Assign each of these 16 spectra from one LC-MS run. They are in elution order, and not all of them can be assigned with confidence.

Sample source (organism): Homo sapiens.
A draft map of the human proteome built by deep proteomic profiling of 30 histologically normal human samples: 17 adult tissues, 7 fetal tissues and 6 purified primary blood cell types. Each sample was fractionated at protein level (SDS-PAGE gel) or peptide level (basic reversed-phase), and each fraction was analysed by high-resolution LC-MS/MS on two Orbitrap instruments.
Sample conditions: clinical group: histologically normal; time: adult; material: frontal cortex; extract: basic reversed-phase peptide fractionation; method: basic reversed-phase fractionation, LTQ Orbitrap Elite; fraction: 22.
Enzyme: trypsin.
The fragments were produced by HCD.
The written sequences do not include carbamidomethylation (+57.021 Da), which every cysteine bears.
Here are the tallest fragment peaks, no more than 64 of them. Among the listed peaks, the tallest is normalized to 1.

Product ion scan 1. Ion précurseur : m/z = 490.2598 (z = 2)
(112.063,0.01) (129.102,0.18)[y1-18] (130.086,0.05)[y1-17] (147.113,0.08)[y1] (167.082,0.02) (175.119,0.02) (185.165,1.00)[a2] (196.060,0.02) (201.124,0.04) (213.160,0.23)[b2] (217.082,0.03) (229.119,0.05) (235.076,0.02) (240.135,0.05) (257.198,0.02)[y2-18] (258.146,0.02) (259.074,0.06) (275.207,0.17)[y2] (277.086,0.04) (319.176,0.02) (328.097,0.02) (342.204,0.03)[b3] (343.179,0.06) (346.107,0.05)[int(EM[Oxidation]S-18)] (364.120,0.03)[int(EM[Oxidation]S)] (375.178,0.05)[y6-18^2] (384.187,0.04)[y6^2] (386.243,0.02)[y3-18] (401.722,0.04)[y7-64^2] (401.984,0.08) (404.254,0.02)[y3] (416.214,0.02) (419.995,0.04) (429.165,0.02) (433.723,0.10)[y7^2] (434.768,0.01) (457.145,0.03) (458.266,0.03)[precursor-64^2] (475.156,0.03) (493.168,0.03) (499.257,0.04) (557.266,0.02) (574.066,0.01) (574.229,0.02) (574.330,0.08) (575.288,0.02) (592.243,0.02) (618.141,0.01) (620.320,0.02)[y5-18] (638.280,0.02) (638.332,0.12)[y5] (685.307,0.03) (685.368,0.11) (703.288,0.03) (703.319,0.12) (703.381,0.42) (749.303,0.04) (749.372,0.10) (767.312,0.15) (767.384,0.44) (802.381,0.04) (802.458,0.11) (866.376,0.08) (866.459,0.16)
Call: LVEM[Oxidation]SEKK
Match probability: 0.99
Mass error: -0.5 ppm; Matched intensity: 45%

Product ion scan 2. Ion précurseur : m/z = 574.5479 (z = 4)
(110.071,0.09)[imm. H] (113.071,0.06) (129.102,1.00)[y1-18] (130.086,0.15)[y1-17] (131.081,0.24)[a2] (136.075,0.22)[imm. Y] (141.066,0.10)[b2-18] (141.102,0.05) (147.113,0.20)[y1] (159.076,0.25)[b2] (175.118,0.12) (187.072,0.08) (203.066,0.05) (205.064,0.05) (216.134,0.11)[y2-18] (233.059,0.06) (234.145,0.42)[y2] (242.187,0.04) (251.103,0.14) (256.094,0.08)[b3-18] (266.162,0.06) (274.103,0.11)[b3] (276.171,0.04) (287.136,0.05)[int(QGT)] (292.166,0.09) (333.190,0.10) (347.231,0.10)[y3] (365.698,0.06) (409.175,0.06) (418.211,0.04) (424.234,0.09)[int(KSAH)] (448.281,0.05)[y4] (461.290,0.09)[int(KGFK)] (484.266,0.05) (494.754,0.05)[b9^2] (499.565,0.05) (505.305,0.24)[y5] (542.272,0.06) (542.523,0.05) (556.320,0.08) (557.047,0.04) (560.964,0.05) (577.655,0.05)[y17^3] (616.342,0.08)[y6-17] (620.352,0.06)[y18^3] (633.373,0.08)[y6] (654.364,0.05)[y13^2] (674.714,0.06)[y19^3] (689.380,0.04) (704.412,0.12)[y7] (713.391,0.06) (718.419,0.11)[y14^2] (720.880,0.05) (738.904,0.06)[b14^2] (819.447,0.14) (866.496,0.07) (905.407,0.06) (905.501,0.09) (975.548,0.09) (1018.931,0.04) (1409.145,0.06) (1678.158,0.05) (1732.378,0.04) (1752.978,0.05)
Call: ASDYKSAHKGFKGVDAQGTLSK
Match probability: 0.90
Mass error: -1.3 ppm; Matched intensity: 65%

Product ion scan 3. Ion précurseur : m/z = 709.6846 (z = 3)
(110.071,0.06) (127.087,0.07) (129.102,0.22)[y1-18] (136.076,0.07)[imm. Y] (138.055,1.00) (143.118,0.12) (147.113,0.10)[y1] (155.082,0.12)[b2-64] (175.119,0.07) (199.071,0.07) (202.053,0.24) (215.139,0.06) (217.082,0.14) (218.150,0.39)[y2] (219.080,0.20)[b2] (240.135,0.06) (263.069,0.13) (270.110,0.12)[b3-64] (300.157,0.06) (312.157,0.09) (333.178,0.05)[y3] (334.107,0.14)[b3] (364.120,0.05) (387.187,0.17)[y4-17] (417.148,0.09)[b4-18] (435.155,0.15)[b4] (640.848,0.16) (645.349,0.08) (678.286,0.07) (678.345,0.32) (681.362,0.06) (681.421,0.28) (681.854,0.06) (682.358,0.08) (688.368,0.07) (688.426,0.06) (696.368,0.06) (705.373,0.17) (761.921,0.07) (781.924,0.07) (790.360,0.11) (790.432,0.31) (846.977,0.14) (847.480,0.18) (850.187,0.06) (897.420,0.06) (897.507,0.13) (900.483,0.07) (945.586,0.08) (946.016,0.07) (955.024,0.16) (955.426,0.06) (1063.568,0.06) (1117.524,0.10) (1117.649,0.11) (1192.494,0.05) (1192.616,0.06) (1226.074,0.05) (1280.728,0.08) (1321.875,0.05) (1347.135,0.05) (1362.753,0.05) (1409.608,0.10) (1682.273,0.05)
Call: AM[Oxidation]DTLGIEYGDKERKADAK
Match probability: 0.90
Mass error: +0.3 ppm; Matched intensity: 23%

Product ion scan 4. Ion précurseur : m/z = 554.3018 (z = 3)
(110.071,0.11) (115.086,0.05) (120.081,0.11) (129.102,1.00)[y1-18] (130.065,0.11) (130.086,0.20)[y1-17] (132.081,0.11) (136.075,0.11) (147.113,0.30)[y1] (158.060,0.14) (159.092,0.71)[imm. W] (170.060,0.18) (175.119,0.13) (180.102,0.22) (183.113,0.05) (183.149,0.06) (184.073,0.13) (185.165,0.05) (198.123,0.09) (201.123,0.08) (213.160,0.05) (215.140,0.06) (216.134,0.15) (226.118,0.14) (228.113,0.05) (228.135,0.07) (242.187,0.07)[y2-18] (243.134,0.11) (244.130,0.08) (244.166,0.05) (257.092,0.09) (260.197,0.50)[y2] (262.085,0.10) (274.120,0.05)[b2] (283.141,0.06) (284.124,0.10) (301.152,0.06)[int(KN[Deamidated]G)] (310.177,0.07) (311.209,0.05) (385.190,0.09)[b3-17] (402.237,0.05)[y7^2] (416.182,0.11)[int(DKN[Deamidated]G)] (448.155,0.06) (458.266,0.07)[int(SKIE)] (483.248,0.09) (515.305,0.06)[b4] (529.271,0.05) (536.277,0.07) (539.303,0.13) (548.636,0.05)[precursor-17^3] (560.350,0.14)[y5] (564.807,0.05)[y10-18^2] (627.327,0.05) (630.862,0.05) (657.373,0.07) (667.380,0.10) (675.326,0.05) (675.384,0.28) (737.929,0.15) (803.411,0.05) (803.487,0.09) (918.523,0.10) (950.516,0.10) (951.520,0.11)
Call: WSKIEVDKN[Deamidated]GKDLK
Match probability: 0.90
Mass error: +0.2 ppm; Matched intensity: 44%

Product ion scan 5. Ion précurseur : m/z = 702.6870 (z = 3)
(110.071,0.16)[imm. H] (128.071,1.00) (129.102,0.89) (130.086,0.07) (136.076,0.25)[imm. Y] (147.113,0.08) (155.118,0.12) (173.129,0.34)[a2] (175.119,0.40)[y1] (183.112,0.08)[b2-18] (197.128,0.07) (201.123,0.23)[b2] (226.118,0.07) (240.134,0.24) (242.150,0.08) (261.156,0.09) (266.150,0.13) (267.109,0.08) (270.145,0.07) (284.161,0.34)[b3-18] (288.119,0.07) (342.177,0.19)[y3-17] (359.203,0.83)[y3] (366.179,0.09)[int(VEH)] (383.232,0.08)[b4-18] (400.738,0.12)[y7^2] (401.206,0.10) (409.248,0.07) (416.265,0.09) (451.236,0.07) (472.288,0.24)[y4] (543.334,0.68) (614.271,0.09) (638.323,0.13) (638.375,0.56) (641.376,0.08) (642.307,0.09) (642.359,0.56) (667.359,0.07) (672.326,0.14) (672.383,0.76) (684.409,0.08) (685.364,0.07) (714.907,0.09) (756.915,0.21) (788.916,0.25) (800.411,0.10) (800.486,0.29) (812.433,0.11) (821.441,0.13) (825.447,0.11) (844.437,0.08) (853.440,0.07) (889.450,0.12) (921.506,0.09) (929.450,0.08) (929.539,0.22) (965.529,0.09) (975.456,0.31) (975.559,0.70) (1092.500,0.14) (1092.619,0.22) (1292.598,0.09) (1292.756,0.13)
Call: LSTVEHM[Oxidation]TVYEKEAIPSR
Match probability: 0.90
Mass error: -3.4 ppm; Matched intensity: 24%

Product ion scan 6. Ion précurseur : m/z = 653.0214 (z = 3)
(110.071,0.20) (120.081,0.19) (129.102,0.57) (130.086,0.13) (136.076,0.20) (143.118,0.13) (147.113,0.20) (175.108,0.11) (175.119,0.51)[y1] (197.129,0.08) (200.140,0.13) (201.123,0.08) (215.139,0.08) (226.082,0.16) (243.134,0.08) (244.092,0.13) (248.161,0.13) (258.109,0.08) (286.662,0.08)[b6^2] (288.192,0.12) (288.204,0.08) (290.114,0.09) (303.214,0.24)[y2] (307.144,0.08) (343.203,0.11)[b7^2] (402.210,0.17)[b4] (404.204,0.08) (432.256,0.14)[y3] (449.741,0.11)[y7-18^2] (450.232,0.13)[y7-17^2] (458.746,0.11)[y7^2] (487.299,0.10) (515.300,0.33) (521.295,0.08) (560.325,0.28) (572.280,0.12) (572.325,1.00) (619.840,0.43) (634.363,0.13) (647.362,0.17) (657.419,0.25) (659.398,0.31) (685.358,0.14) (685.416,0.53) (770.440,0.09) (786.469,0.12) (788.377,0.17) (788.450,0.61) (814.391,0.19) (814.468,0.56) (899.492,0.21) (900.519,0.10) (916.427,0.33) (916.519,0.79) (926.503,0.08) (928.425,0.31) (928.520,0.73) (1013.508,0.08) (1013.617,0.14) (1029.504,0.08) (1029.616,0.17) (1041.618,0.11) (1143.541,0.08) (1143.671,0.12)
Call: RSSAIGIENIQEVQEKR
Match probability: 0.99
Mass error: +1.8 ppm; Matched intensity: 12%

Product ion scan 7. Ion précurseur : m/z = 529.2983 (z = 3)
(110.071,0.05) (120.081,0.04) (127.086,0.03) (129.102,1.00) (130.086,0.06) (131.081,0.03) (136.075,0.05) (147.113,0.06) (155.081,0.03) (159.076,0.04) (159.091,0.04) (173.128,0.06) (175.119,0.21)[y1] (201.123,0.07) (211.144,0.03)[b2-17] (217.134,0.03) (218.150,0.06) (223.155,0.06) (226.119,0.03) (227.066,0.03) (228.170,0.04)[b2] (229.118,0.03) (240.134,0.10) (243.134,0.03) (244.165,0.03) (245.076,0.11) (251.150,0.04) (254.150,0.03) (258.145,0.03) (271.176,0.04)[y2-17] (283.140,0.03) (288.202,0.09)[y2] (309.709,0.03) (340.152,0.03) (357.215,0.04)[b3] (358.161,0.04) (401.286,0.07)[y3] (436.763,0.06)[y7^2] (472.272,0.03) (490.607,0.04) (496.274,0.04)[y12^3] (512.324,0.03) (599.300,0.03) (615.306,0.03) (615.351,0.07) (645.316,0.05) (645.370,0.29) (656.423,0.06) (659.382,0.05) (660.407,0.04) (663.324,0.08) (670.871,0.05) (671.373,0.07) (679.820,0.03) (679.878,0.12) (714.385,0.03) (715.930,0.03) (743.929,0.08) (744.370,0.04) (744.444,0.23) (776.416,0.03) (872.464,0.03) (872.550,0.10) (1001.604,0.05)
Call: VKEDLEKVN[Deamidated]EILR
Match probability: 0.90
Mass error: +0.5 ppm; Matched intensity: 14%

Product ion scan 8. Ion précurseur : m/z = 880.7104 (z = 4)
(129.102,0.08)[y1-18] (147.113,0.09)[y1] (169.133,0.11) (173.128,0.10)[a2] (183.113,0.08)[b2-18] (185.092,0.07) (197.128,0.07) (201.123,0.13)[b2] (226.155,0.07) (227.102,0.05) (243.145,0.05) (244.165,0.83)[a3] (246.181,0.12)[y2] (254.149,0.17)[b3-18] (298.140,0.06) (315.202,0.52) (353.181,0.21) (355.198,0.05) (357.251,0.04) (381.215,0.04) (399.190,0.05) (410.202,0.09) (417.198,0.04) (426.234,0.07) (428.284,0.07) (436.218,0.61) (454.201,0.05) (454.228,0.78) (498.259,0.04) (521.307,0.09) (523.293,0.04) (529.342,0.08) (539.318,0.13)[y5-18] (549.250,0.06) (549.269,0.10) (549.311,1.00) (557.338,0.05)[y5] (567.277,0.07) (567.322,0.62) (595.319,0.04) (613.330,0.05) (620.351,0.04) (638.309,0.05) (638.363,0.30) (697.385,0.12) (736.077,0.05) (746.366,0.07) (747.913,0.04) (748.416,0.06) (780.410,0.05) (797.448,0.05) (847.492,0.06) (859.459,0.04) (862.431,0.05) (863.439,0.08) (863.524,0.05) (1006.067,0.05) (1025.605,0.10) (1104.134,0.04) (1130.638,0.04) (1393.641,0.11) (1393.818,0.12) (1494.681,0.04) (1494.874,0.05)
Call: VTAINKYGPGEPSPVSETVVTPEAAPEKNPVDVK
Match probability: 0.60

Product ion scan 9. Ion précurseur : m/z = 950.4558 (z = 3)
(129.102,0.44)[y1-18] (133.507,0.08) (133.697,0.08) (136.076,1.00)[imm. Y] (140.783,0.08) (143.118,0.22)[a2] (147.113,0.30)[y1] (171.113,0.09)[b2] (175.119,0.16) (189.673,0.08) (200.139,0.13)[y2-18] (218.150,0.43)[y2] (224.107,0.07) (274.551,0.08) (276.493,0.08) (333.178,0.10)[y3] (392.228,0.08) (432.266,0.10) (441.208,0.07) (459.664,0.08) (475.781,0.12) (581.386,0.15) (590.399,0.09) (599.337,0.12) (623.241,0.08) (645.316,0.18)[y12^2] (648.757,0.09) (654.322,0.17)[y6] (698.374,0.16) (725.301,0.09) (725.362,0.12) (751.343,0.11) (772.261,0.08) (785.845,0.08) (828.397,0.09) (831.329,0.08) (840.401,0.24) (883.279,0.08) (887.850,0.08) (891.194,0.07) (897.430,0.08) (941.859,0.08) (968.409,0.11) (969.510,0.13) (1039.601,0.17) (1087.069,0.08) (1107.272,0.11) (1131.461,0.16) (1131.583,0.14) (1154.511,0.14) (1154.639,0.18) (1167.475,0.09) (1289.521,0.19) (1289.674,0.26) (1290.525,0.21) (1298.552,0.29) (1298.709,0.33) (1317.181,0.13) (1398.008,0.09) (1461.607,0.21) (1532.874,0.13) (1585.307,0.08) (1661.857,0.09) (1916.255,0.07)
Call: GIAGRQDILDDSGYVSAYKN[Deamidated]AGTYDAK
Match probability: 0.45
Next best: GIAGRQ[Deamidated]DILDDSGYVSAYKNAGTYDAK, probability 0.15

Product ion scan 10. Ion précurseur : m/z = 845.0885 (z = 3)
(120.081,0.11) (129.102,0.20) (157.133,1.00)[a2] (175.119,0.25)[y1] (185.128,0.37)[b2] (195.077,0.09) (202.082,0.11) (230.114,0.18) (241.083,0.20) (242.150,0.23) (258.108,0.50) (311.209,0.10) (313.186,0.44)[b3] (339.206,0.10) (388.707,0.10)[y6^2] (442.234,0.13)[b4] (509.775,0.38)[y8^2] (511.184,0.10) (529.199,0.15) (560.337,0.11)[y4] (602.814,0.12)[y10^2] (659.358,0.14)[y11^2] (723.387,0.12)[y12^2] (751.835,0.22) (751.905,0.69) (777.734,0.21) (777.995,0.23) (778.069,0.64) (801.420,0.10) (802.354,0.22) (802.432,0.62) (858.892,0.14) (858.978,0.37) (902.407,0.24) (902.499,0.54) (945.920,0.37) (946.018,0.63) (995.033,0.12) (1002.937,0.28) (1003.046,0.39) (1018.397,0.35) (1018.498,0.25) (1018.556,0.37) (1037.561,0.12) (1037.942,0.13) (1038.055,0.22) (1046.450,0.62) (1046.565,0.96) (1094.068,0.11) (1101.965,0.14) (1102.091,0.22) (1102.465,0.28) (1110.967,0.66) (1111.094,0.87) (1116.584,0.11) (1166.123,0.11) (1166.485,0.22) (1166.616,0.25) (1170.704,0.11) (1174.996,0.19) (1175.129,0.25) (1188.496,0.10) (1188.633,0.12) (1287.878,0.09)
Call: ALQESNSSLTGQLADLESERTQR
Match probability: 0.90
Mass error: +0.8 ppm; Matched intensity: 17%

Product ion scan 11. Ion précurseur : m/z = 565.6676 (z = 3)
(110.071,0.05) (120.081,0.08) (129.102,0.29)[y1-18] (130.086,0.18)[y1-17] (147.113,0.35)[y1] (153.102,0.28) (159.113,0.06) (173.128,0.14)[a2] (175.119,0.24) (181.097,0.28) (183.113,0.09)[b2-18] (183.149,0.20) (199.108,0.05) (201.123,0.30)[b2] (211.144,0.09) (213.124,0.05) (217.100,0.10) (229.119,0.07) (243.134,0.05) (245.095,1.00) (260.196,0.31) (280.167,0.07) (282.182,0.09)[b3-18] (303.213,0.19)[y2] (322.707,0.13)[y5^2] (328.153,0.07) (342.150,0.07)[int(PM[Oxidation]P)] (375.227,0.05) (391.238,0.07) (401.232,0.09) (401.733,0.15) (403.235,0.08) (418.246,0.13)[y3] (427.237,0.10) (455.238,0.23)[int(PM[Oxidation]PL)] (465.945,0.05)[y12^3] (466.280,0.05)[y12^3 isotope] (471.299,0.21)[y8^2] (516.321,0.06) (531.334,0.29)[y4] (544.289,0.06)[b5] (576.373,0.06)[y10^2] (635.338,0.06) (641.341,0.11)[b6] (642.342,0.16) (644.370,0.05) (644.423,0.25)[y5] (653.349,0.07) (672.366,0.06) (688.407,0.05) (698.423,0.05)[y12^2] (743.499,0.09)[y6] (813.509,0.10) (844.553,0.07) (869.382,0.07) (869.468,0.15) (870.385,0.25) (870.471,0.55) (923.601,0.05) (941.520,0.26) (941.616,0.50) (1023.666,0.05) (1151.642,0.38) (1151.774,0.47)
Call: LSVPM[Oxidation]PLPTVLLDRK
Match probability: 0.99
Mass error: +0.5 ppm; Matched intensity: 33%

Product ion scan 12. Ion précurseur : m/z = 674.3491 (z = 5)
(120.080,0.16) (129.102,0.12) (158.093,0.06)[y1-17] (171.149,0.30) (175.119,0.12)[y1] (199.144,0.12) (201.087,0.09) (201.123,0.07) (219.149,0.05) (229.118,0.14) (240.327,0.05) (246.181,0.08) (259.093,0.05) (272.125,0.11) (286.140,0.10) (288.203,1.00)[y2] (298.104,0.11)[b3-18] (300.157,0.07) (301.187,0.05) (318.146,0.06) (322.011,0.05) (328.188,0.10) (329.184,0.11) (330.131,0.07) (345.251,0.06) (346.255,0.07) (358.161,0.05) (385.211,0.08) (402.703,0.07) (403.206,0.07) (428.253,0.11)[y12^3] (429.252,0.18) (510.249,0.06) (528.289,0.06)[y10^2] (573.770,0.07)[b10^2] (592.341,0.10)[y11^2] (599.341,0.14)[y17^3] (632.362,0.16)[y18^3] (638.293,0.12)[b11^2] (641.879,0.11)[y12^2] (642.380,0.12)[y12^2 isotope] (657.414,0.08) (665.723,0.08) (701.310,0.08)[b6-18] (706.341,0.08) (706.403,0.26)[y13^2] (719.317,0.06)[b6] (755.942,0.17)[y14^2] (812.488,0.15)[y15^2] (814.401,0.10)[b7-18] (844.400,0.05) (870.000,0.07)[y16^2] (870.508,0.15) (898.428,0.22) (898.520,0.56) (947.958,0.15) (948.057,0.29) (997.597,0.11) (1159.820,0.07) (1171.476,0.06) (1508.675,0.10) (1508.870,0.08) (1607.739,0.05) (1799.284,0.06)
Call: EGEKM[Oxidation]QINAEEVVVGDLVEVKGGDRVPADLR
Match probability: 0.60

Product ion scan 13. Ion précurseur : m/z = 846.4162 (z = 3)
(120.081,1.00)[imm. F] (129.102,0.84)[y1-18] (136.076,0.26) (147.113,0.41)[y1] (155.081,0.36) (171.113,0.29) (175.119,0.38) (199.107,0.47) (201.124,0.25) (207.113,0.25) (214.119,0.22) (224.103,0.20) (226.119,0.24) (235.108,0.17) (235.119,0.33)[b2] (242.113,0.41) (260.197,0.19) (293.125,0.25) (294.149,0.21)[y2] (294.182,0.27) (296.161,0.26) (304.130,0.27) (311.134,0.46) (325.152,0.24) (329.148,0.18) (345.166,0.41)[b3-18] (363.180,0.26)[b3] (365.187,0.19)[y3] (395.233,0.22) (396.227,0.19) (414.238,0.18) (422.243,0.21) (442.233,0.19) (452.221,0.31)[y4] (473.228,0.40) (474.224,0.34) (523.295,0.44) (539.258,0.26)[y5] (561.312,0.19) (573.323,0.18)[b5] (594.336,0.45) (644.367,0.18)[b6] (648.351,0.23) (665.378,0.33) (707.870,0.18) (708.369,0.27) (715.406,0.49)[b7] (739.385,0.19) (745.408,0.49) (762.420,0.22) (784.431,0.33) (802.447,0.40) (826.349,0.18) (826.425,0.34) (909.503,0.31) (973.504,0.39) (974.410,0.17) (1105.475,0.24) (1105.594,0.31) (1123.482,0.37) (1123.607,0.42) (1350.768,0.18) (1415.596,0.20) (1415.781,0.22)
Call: HPQPLAASFSSPGSSLFSSLSSAM[Oxidation]K
Match probability: 0.90
Mass error: -0.0 ppm; Matched intensity: 26%

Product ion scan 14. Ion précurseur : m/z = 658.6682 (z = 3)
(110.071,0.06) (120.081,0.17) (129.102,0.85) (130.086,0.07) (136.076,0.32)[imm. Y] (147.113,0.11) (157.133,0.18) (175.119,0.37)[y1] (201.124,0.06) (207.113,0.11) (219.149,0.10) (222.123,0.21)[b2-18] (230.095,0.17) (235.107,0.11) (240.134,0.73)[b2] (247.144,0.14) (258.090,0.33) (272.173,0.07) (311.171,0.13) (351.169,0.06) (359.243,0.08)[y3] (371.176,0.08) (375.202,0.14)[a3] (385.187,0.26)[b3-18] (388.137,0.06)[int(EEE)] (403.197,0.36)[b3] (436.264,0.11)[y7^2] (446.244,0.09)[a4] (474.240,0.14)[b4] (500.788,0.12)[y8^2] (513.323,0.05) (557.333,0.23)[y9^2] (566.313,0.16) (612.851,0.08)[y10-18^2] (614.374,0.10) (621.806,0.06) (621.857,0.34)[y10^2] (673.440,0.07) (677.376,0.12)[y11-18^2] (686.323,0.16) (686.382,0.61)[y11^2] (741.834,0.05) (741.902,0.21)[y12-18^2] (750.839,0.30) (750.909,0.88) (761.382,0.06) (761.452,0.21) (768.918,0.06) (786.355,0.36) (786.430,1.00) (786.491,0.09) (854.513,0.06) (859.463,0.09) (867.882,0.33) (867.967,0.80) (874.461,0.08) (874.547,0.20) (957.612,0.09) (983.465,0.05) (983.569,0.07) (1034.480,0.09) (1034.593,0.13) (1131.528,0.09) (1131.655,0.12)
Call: [Gln->pyro-Glu]-QKYAEEELEQVREALR
Match probability: 0.99
Mass error: -1.3 ppm; Matched intensity: 35%

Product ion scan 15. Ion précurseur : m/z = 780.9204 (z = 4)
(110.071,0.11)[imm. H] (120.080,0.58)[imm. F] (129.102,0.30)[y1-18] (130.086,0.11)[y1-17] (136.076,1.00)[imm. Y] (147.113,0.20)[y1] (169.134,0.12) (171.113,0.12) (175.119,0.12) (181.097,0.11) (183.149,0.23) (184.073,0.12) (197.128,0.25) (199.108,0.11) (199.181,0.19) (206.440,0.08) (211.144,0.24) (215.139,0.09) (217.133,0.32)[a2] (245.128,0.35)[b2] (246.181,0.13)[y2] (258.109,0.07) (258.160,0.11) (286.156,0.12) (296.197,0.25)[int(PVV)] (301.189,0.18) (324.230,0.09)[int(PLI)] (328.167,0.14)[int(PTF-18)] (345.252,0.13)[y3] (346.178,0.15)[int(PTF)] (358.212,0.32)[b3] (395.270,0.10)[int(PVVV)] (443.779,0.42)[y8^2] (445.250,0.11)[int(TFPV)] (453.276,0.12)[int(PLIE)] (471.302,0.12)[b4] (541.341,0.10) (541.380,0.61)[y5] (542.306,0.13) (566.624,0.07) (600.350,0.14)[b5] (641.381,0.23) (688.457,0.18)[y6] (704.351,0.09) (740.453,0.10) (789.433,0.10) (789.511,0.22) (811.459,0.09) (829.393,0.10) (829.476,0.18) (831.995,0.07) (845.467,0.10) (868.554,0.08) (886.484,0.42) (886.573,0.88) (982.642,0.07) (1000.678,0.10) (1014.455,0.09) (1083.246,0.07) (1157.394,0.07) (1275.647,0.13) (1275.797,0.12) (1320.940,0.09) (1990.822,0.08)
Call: FPLIEQTYYPNHKEM[Oxidation]LTLPTFPVVVK
Match probability: 0.90
Mass error: +3.8 ppm; Matched intensity: 50%

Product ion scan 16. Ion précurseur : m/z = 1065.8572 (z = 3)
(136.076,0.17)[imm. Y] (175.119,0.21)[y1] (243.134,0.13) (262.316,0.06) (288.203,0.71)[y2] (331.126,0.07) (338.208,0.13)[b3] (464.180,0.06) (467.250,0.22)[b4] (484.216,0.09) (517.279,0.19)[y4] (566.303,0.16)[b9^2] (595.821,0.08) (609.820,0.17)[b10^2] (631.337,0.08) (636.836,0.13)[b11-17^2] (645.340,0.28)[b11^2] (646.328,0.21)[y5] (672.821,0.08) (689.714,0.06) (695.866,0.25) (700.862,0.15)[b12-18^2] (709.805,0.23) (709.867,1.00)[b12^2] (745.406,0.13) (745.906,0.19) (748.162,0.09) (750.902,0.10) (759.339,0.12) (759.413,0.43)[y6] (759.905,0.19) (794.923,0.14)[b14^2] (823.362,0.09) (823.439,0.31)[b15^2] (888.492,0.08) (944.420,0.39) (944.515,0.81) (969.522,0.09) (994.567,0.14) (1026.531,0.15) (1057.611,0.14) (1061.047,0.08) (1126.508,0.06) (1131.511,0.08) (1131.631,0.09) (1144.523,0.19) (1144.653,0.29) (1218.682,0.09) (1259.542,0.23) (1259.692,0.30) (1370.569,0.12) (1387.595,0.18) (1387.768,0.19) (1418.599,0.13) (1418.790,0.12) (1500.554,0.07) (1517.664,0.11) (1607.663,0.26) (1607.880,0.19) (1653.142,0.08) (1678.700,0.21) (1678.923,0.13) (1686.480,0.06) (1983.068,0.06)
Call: [Gln->pyro-Glu]-QILELEERHSAEVAGYQDSIGQLENDLR
Match probability: 0.90
Mass error: +0.6 ppm; Matched intensity: 39%